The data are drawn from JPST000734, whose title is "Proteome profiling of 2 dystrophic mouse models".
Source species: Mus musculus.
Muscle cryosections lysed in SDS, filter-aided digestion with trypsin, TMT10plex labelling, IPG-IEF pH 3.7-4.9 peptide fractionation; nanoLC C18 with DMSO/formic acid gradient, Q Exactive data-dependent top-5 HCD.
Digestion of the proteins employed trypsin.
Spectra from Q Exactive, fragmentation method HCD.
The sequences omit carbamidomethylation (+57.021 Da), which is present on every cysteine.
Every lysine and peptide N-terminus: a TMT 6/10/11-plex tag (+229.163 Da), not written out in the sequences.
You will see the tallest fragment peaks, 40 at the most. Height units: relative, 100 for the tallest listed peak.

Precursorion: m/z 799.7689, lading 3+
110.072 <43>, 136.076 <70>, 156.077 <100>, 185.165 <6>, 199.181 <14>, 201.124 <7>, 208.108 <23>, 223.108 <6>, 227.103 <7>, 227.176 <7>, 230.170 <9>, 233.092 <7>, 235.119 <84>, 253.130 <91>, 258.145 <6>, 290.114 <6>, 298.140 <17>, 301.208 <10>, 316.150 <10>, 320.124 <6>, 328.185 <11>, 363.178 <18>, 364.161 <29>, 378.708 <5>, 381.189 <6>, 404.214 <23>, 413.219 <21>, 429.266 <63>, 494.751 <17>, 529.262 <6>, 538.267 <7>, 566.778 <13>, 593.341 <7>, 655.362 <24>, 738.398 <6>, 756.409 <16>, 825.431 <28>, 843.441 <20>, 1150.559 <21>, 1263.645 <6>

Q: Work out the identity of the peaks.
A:
mz,ion
156.077,y1
253.130,y2
235.119,y2-18
136.076,immonium Y
429.266,b2
110.072,immonium H
364.161,y3-17
825.431,b6-18
655.362,b4
1150.559,b9
843.441,b6
363.178,y3-18
298.140,int. IDS-18
756.409,b5
199.181,int. LL-28
301.208,b1
316.150,int. IDS
230.170,intact tag
227.176,int. LL
593.341,y5
201.124,int. SL
227.103,int. PE
1263.645,b10
258.145,int. SGL
738.398,b5-18
381.189,y3

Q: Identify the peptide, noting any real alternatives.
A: AQPETSYSGLLIDSLVLQPH (confident, 99%)

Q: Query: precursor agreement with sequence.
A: The error is +2.4 ppm relative to the theoretical m/z of 799.7670.

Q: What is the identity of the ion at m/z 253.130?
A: m/z 253.130 is identified as y2, representing the last 2 residues (PH), charge 1+.

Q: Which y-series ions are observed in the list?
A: y1, y2, y3 and y5.

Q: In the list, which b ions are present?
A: b1, b2, b4, b5, b6, b9 and b10.